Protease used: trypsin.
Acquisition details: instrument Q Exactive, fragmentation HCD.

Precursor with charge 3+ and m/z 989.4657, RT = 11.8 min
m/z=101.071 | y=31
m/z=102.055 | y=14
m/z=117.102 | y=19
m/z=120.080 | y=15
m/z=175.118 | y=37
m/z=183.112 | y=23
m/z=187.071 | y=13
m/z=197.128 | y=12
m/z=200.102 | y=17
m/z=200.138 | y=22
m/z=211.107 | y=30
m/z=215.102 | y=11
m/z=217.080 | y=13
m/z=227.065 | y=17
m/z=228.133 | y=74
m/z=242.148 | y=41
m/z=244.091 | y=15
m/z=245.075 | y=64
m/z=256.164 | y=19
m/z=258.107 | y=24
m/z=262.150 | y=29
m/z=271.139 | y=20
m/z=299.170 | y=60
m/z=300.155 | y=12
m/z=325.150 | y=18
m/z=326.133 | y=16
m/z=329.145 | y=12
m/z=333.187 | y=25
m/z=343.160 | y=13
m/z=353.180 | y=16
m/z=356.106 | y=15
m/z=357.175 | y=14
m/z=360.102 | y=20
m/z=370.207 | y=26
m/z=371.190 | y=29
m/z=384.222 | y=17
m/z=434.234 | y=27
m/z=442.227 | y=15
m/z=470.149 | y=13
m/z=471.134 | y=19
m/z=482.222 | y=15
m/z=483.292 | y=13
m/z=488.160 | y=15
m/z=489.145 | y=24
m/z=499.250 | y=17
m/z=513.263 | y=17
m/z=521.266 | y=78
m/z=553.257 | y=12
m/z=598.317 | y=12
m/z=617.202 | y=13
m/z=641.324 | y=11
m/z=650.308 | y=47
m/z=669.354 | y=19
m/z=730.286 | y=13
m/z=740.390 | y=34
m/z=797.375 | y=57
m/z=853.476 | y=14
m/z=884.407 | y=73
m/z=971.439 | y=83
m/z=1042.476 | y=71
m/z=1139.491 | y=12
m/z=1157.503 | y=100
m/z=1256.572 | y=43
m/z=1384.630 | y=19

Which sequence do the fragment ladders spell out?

The uncharged mass of the precursor at m/z 989.4657 (3+) is 2965.375 Da.

y series, read from the C-terminus, beginning at water plus a proton (19.018):
y1 175.118: +156.100 = R
y2 262.150: +87.032 = S
y3 333.187: +71.037 = A
y4 434.234: +101.047 = T
y5 521.266: +87.032 = S
y6 650.308: +129.042 = E
y7 797.375: +147.067 = F
y8 884.407: +87.032 = S
y9 971.439: +87.032 = S
y10 1042.476: +71.037 = A
y11 1157.503: +115.027 = D
y12 1256.572: +99.069 = V
y13 1384.630: +128.058 = Q
From the final y ion to the whole peptide (MH+): 1581.75 = unidentified residues

Stepping through the b ions from the N-terminus, beginning from a proton (1.007):
b2 228.133: +227.126 = a gap consistent with A + R, or L/I + N, or Q + V
b3 299.170: +71.037 = A
b4 370.207: +71.037 = A
b5 483.292: +113.085 = L/I
b6 598.317: +115.025 = D
b7 669.354: +71.037 = A
b8 740.390: +71.036 = A
b9 853.476: +113.086 = L/I

b 853.476 plus y 1384.630 differs from the neutral mass plus two protons by 729.28 = unidentified residues

Together the steps give [227.126 Da]AALDAAL[729.28 Da]QVDASSFESTASR, with each open stretch written as its mass. Any L could be I.

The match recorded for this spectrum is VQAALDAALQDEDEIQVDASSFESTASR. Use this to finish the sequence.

VQ weighs 227.127, for the gap of 227.126.
QDEDEI weighs 729.282, for the gap of 729.28.
Its calculated mass is 2965.379 Da, and the precursor gives 2965.375.

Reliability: 99%
Peaks accounted for: Q immonium at 101.071, E immonium at 102.055, F immonium at 120.080, y1 at 175.118, int(DA) at 187.071, int(QA) at 200.102, a2 at 200.138, b2-NH3 at 211.107, int(VD) at 215.102, int(ES) at 217.080, int(DE-H2O) at 227.065, b2 at 228.133, int(LQ) at 242.148, int(QD) at 244.091, int(DE) at 245.075, int(AAL) at 256.164, int(DAA) at 258.107, y2 at 262.150, int(QAA) at 271.139, b3 at 299.170, int(ALD) at 300.155, y3 at 333.187, int(QVD) at 343.160, b4-NH3 at 353.180, int(LQD) at 357.175, int(DED) at 360.102, b4 at 370.207, int(EIQ) at 371.190, int(QAAL) at 384.222, y4 at 434.234, b5 at 483.292, int(QDED) at 488.160, int(DEDE) at 489.145, y5 at 521.266, b6 at 598.317, y6 at 650.308, b7 at 669.354, b8 at 740.390, y7 at 797.375, b9 at 853.476, y8 at 884.407, y9 at 971.439, y10 at 1042.476, y11-H2O at 1139.491, y11 at 1157.503, y12 at 1256.572, y13 at 1384.630